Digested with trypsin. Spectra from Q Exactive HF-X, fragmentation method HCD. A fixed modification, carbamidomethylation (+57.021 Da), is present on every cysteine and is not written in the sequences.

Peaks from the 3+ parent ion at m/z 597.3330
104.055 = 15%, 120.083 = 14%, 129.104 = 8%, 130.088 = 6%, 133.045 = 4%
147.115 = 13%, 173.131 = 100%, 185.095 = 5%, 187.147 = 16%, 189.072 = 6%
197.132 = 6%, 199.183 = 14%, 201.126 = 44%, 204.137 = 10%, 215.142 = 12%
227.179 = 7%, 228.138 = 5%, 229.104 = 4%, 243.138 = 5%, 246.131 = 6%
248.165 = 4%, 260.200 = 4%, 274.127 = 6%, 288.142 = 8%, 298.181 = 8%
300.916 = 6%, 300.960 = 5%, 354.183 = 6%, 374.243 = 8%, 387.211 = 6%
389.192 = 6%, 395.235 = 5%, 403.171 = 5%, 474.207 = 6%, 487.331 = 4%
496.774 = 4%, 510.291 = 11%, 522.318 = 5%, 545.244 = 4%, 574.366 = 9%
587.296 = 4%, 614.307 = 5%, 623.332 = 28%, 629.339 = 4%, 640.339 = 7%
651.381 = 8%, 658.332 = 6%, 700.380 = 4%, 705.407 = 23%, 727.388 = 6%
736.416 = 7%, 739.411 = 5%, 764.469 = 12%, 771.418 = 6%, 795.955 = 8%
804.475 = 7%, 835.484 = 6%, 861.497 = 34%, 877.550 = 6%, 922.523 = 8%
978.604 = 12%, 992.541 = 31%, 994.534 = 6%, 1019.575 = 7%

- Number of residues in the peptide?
  Peptide length = 16 residues.

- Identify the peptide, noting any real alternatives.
  IICIEAAPSVLPMFTK, probability 99%

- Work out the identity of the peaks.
  immonium M 104.055 | immonium F 120.083 | y1-H2O+ 129.104 | y1-NH3+ 130.088 | immonium C(cam) 133.045 | y1+ 147.115 | a2+ 199.183 | b2+ 227.179 | y2+ 248.165 | b3+ 387.211 | y3+ 395.235 | internal CIE 403.171 | internal CIEA 474.207 | y9++ 510.291 | y5+ 623.332 | b5+ 629.339 | b6+ 700.380 | y6+ 736.416 | b7+ 771.418 | y7+ 835.484 | y8+ 922.523 | y9+ 1019.575
Another precursor seems to contribute: SIMGVMSLGIGK (2+, m/z 596.83): b2+ 201.126 | y2+ 204.137 | y4+ 374.243 | b4+ 389.192 | y5+ 487.331 | y6+ 574.366 | y7+ 705.407 | y8+ 804.475 | y9+ 861.497 | y10+ 992.541